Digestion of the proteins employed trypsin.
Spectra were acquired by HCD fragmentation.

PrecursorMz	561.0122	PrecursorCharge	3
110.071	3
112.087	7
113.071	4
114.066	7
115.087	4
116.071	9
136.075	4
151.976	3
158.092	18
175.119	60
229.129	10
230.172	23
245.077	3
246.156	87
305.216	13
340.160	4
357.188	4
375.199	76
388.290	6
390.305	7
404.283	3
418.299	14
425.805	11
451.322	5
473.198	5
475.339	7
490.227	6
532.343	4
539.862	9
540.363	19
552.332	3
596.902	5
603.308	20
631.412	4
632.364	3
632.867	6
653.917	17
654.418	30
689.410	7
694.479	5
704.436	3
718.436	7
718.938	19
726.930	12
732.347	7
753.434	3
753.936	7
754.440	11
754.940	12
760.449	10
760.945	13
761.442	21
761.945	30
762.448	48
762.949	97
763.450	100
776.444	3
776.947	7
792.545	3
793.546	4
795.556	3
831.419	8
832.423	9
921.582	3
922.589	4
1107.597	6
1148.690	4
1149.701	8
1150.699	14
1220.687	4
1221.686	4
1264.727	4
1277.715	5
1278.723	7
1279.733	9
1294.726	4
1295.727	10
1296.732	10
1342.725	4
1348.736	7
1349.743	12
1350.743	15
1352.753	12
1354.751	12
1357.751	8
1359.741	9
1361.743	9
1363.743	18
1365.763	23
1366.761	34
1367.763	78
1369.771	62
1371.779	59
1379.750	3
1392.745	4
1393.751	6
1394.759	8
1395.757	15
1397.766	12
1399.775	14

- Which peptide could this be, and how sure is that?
  (tmtpro)-LK(tmtpro)VELDEAR (very strong)

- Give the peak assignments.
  {"R-NH3 immonium": 112.087, "y1-NH3": 158.092, "y1": 175.119, "y2-NH3": 229.129, "y2": 246.156, "whole tag": 305.216, "y3-H2O": 357.188, "y3": 375.199, "a1": 390.305, "b1": 418.299, "b2(2+)": 425.805, "y4-NH3": 473.198, "b3(2+)": 475.339, "y4": 490.227, "b4(2+)": 539.862, "y5": 603.308, "y8(2+)": 632.364, "b6(2+)": 653.917, "b7(2+)": 718.436, "y6": 732.347, "y7": 831.419}

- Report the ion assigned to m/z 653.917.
  m/z 653.917 corresponds to b6(2+), i.e. the first 6 residues (LKVELD), charge 2+.

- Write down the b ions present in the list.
  b1, b2, b3, b4, b6 and b7.

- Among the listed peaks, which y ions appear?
  y1, y2, y3, y4, y5, y6, y7 and y8.

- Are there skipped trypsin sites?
  1, after K2.